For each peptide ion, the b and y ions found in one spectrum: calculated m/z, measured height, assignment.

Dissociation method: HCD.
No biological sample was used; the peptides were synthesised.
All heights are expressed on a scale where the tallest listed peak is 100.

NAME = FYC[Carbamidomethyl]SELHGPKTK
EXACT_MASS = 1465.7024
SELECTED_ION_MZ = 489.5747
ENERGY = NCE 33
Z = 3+
m/e	Height	label
147.113	11	y1
248.160	19	y2
265.668	1	y5(2+)
311.139	10	b2
334.198	7	y6(2+)
376.255	2	y3
390.740	5	y7(2+)
455.261	2	y8(2+)
471.170	3	b3
473.308	12	y4
498.777	20	y9(2+)
530.330	43	y5
578.793	100	y10(2+)
660.324	46	y11(2+)
667.389	29	y6
780.473	13	y7
996.547	19	y9
1156.578	2	y10

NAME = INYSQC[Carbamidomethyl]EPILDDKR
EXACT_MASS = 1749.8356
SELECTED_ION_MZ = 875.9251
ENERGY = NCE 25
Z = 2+
m/e	Height	label
175.119	14	y1
228.134	49	b2
303.214	62	y2
391.198	22	b3
418.241	28	y3
478.230	12	b4
533.268	23	y4
573.285	1	y9(2+)
606.288	10	b5
637.314	5	y10(2+)
646.352	24	y5
680.830	26	y11(2+)
759.436	2	y6
762.362	91	y12(2+)
766.319	9	b6
819.383	40	y13(2+)
856.489	100	y7
895.361	26	b7
985.531	33	y8
992.414	2	b8
1105.498	7	b9
1145.562	49	y9
1218.582	5	b10
1273.620	22	y10
1333.609	7	b11
1360.653	29	y11
1448.636	8	b12
1523.716	7	y12

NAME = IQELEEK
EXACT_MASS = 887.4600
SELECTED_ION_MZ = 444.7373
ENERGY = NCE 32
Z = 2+
m/e	Height	label
147.113	23	y1
242.150	39	b2
259.645	2	y4(2+)
276.155	61	y2
371.193	17	b3
388.195	6	y6(2+)
405.198	26	y3
518.282	42	y4
647.325	100	y5
775.383	72	y6

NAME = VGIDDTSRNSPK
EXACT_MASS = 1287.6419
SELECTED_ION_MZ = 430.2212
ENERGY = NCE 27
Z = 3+
m/e	Height	label
147.113	2	y1
157.097	4	b2
244.166	4	y2
395.214	4	y7(2+)
452.728	5	y8(2+)
510.241	18	y9(2+)
566.783	18	y10(2+)
595.294	100	y11(2+)
789.421	1	y7
904.448	1	y8
1019.475	2	y9

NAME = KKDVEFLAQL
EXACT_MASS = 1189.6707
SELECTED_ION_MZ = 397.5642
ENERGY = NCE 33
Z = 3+
m/e	Height	label
129.102	10	b2(2+)
132.102	100	y1
257.197	6	b2
260.160	2	y2
300.671	2	b5(2+)
372.224	3	b3
374.205	18	b6(2+)
430.747	21	b7(2+)
466.266	4	b8(2+)
471.293	7	b4
591.350	1	y5
600.335	15	b5
747.404	30	b6
819.461	8	y7
860.488	12	b7
931.525	5	b8

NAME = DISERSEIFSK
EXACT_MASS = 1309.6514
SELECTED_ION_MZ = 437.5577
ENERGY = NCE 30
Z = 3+
m/e	Height	label
147.113	11	y1
229.118	6	b2
234.145	18	y2
381.213	7	y3
433.740	3	y7(2+)
494.297	2	y4
498.261	4	y8(2+)
541.777	100	y9(2+)
598.320	2	y10(2+)
710.372	2	y6
817.369	1	b7

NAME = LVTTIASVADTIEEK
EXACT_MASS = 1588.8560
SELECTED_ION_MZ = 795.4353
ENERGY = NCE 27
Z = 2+
m/e	Height	label
147.113	12	y1
213.160	40	b2
314.207	14	b3
405.198	7	y3
415.255	17	b4
528.339	9	b5
619.330	7	y5
734.357	19	y6
805.394	36	y7
904.462	21	y8
991.494	46	y9
1062.531	100	y10
1175.615	24	y11
1276.663	15	y12
1377.711	28	y13